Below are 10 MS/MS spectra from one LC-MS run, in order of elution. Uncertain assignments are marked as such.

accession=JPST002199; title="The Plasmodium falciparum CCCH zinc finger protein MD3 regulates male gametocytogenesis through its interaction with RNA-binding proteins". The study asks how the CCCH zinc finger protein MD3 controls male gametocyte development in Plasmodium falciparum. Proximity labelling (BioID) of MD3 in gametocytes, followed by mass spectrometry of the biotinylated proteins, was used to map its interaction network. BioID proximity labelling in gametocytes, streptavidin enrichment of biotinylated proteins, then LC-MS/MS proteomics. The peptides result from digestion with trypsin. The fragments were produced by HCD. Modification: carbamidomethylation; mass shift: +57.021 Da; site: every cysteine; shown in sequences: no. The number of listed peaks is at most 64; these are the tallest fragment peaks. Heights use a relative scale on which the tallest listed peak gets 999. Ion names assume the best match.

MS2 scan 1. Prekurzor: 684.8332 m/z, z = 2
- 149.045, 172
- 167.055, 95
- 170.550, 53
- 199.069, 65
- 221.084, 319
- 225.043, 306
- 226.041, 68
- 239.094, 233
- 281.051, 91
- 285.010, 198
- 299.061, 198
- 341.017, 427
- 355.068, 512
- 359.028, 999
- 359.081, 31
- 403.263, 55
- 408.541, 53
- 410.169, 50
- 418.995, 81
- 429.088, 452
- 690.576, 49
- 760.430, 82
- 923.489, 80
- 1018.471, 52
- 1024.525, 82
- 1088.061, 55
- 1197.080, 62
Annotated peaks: 403.263 is y3+ +KQK | 760.430 is y6+ +DEL | 923.489 is y7+ +Y | 1024.525 is y8+ +T | 199.069 is b2-H2O+
Sequence: ESQTYDELKQK (confidence 0.80)

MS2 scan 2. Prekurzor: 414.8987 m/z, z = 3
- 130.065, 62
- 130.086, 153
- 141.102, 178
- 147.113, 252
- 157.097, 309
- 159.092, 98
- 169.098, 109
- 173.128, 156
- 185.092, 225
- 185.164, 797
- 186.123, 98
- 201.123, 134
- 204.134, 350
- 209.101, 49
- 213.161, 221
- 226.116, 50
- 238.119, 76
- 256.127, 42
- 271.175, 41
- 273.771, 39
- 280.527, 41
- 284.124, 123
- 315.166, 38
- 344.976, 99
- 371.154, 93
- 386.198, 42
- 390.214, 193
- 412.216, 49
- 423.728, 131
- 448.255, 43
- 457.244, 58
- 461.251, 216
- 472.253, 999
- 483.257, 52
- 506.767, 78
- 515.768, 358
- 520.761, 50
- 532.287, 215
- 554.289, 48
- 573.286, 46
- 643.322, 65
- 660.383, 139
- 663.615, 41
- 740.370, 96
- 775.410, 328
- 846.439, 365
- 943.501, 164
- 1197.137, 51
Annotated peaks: 147.113 is y1+ +K | 846.439 is y6+ | 423.728 is y6++ | 943.501 is y7+ +P | 472.253 is y7++ | 515.768 is y8++ +S | 213.161 is b2+ +VL | 130.086 is y1-NH3+ | 506.767 is y8-H2O++ | 185.164 is a2+ | 157.097 is internal SP-CO | 173.128 is internal LS-CO | 185.092 is internal SP | 201.123 is internal LS
Sequence: VLSPEEERRK (confidence 0.65)

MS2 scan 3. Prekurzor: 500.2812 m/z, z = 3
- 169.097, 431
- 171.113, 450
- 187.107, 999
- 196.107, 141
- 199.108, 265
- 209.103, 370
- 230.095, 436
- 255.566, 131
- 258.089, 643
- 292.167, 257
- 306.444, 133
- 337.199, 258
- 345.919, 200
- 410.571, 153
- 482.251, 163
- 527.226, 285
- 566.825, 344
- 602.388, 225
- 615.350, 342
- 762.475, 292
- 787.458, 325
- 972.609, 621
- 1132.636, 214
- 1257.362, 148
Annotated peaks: 762.475 is y7+ | 972.609 is y9+ +PL | 1132.636 is y10+ +C | 566.825 is y10++ | 615.350 is y11++ +P | 410.571 is y11+++ | 199.108 is b2+ +TP | 527.226 is b5+ +APC | 171.113 is a2+
Sequence: TPAPCPLSTKVTVK (confidence 0.90)

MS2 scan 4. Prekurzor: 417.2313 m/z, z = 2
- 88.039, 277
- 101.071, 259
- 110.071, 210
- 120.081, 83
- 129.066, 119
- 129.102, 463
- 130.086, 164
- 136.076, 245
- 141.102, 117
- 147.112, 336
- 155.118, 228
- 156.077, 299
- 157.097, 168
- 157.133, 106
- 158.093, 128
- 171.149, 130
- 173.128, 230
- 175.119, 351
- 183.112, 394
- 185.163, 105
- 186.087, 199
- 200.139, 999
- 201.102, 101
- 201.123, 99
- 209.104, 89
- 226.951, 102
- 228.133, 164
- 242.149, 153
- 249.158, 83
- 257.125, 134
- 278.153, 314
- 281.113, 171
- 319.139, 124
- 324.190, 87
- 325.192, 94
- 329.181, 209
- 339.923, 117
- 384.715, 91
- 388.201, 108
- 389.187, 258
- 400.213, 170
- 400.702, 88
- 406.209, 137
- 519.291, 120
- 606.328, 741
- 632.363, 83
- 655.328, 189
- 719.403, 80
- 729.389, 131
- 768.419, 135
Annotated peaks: 147.112 is y1+ +K | 278.153 is y2+ +M | 406.209 is y3+ +Q | 519.291 is y4+ +L | 606.328 is y5+ +S | 719.403 is y6+ +L | 228.133 is b2+ +NL | 129.102 is y1-H2O+ | 130.086 is y1-NH3+ | 388.201 is y3-H2O+ | 389.187 is y3-NH3+ | 200.139 is a2+ | 329.181 is internal SLQ | 101.071 is Q immonium
Sequence: NLSLQMK (confidence 0.98)

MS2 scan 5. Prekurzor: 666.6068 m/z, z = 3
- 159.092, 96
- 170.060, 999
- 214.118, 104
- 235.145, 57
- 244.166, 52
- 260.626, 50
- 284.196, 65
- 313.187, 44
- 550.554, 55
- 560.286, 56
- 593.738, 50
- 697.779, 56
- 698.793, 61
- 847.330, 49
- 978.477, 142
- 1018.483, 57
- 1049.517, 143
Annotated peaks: none made
Sequence: unassigned

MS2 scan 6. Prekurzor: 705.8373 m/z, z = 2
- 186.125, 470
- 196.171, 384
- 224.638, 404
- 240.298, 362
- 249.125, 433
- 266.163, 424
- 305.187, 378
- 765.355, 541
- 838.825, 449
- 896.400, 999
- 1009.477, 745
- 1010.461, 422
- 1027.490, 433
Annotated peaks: 305.187 is y3+ +ASK | 765.355 is y7+ | 896.400 is y8+ +M | 1009.477 is y9+ +L
Sequence: STNVLMTNMNASK (confidence 0.85)

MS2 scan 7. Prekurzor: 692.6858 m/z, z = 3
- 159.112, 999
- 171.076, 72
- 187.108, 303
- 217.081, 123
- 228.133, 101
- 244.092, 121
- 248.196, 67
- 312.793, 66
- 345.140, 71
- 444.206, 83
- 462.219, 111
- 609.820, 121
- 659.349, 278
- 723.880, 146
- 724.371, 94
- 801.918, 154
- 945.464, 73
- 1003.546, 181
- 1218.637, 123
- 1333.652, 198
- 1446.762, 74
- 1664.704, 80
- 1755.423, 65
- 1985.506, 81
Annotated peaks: 462.219 is y4+ | 1003.546 is y9+ | 1218.637 is y11+ +SQ | 609.820 is y11++ | 1333.652 is y12+ +D | 1446.762 is y13+ +I | 723.880 is y13++ | 801.918 is y15++ +GV | 187.108 is b2+ +SV | 945.464 is b10+ | 444.206 is y4-H2O+ | 159.112 is a2+ | 217.081 is internal TD | 228.133 is internal AGV | 244.092 is internal DAG | 345.140 is internal TDAG
Sequence: SVTDAGVIDSQSVNKLGEEK (confidence 0.90)

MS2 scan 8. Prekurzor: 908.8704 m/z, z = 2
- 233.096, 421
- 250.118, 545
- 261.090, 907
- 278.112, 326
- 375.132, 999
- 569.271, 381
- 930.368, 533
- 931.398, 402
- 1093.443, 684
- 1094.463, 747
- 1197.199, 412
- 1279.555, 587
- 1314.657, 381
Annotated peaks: 569.271 is y4+ | 930.368 is y7+ +SCN | 1093.443 is y8+ +Y | 1279.555 is y10+ +SV | 261.090 is b2+ +ME | 375.132 is b3+ +N | 233.096 is a2+ | 250.118 is internal NY-CO | 278.112 is internal NY
Sequence: MENYSVYSCNYQMK (confidence 0.90)

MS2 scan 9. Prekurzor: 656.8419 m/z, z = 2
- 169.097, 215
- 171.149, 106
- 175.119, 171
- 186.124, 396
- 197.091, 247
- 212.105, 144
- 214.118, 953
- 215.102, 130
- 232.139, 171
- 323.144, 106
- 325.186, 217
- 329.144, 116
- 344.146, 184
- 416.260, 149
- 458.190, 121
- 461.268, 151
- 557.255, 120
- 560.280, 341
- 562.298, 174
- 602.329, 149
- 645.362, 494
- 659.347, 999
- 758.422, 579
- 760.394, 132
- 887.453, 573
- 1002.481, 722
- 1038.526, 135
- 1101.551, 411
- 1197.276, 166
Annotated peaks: none made
Sequence: unassigned
A peptide near this m/z would explain some peaks: VNVDEVGGEALGR, 2+, precursor 657.84. Ions: 175.119 is y1+ | 214.118 is b2+ | 232.139 is y2+ | 416.260 is y4+ | 557.255 is b5+ | 602.329 is y6+ | 659.347 is y7+ | 887.453 is y9+ | 1002.481 is y10+ | 1101.551 is y11+

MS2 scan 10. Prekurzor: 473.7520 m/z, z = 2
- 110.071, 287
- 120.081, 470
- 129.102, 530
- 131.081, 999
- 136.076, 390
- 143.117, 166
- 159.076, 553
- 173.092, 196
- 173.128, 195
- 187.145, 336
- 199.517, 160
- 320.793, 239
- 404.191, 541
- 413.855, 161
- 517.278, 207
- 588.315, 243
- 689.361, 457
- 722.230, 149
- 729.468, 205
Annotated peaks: none made
Sequence: unidentified